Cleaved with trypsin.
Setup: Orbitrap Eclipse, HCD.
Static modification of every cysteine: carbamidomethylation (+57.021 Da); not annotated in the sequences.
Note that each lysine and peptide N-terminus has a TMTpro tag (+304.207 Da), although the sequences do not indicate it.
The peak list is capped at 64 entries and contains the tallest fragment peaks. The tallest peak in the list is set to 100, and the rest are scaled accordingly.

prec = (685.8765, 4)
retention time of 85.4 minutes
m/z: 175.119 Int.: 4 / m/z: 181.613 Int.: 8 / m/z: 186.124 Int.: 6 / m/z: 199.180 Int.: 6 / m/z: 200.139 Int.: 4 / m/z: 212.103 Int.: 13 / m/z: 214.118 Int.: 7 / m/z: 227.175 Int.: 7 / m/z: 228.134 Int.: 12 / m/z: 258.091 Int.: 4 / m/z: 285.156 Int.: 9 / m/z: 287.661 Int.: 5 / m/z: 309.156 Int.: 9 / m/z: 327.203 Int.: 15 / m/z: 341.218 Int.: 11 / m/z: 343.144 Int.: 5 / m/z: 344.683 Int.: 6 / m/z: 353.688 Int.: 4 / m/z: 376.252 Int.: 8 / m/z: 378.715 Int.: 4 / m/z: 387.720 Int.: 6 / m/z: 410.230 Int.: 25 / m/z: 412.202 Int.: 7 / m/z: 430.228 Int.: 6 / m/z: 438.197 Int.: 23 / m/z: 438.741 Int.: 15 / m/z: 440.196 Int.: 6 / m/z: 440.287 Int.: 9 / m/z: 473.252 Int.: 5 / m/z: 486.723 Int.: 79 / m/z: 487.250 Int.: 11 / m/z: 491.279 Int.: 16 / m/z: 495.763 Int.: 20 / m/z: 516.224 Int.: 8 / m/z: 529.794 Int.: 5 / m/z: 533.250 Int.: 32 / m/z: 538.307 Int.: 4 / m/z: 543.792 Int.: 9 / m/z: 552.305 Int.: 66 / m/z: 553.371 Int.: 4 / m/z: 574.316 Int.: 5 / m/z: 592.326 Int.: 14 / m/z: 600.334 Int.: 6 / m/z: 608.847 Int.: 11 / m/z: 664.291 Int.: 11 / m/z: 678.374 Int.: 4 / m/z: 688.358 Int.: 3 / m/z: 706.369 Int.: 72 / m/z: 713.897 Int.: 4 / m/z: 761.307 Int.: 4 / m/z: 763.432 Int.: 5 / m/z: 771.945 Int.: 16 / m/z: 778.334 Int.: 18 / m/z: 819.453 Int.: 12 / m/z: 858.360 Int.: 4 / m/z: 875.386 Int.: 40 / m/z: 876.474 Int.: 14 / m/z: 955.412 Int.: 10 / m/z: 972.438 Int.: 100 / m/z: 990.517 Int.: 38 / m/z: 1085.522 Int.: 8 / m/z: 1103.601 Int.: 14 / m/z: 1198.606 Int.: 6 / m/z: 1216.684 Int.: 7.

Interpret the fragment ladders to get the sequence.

A precursor at m/z 685.8765 with charge 4+ means a neutral mass of 2739.477 Da.

Reading from the C-terminal end, the y series starts at water plus a proton (19.018):
y1 175.119: +156.101 = R
y 533.250: +358.131 = a stretch of undetermined residues
y 664.291: +131.041 = M
y 778.334: +114.043 = N
y 875.386: +97.052 = P
y 972.438: +97.052 = P
y 1085.522: +113.084 = L/I
y 1198.606: +113.084 = L/I
Interval from the last y ion to the full peptide (MH+): 1541.88 = a stretch of undetermined residues

From a start of one proton (1.007), the b ions read from the N-terminal end:
b1 376.252: +375.245 = A with the terminal +304.21
b2 491.279: +115.027 = D
b3 592.326: +101.047 = T
b4 706.369: +114.043 = N
b5 819.453: +113.084 = L/I
b6 876.474: +57.021 = G
b7 990.517: +114.043 = N
b8 1103.601: +113.084 = L/I
b9 1216.684: +113.083 = L/I

From b 1216.684, y 1198.606 and the neutral mass: 326.20 = a stretch of undetermined residues

The steps fix ADTNLGNLL{326.20}LLPPNM{358.131}R, where a mass stands for residues that they leave open. Mass does not tell L from I, so L stands for either.

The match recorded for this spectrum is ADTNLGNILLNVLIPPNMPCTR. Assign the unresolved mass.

Gap 326.20 -> LNV (326.195)
Gap 358.131 -> PC[+57.0215]T (358.131)
Its calculated mass is 2739.474 Da, and the precursor gives 2739.477.

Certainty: 0.99
Peak labels:
* 175.119 = y1
* 533.250 = y4
* 664.291 = y5
* 778.334 = y6
* 875.386 = y7
* 438.197 = y7^2+
* 972.438 = y8
* 486.723 = y8^2+
* 1085.522 = y9
* 1198.606 = y10
* 376.252 = b1
* 491.279 = b2
* 592.326 = b3
* 706.369 = b4
* 819.453 = b5
* 876.474 = b6
* 990.517 = b7
* 1103.601 = b8
* 1216.684 = b9
* 516.224 = y4-NH3
* 761.307 = y6-NH3
* 858.360 = y7-NH3
* 955.412 = y8-NH3
* 574.316 = b3-H2O
* 688.358 = b4-H2O
* 678.374 = a4
* 186.124 = internal NV-CO
* 199.180 = internal IL-CO
* 200.139 = internal NL-CO
* 212.103 = internal PN
* 214.118 = internal NV
* 227.175 = internal IL
* 228.134 = internal NL
* 258.091 = internal PC
* 285.156 = internal NLG
* 309.156 = internal PPN
* 327.203 = internal LNV
* 341.218 = internal NIL
* 343.144 = internal PNM
* 440.196 = internal PPNM
* 440.287 = internal LLNV